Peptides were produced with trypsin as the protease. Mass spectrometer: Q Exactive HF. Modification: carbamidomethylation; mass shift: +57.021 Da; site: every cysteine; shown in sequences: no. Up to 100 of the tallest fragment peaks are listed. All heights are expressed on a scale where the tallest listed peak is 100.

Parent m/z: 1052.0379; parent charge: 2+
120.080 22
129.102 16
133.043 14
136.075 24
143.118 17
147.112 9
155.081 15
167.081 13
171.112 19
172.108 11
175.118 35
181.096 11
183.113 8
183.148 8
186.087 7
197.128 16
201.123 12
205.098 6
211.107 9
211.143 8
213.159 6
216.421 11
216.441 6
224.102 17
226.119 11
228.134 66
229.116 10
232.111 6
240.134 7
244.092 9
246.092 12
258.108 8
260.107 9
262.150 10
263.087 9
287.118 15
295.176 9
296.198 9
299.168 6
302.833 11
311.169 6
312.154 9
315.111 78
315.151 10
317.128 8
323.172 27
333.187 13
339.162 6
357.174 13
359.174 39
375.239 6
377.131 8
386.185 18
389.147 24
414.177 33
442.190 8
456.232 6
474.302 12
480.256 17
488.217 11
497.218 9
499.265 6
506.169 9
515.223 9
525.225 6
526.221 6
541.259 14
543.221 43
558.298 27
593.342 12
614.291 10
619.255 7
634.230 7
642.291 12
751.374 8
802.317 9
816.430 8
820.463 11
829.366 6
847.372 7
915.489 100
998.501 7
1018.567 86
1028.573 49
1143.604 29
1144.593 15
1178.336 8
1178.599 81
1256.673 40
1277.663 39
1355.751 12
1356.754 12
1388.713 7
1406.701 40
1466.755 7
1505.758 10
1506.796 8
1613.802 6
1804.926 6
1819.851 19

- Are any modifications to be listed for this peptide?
  The answer is no.

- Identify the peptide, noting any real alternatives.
  GLLPGCVEVCPTGAVIFGTR 99%

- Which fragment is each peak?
  - 120.080: F immonium
- 133.043: C(cam) immonium
- 143.118: a2
- 171.112: b2
- 175.118: y1
- 315.111: internal PGC
- 317.128: internal GCV
- 333.187: y3
- 389.147: internal CVE
- 414.177: internal PGCV
- 480.256: y4
- 488.217: internal CVEV
- 543.221: internal PGCVE
- 593.342: y5
- 642.291: internal PGCVEV
- 820.463: y8
- 1018.567: y10
- 1178.599: y11
- 1277.663: y12
- 1388.713: y13-H2O
- 1406.701: y13
- 1505.758: y14
- 1819.851: y17
Probable second peptide in the scan: INMMEQVLDIPSQEVISR, charge 2, m/z 1051.53; its peaks: b2 228.134, y2 262.150, b3 359.174, y4 474.302, b5 619.255, y8 915.489, y9 1028.573, y11 1256.673, y12 1355.751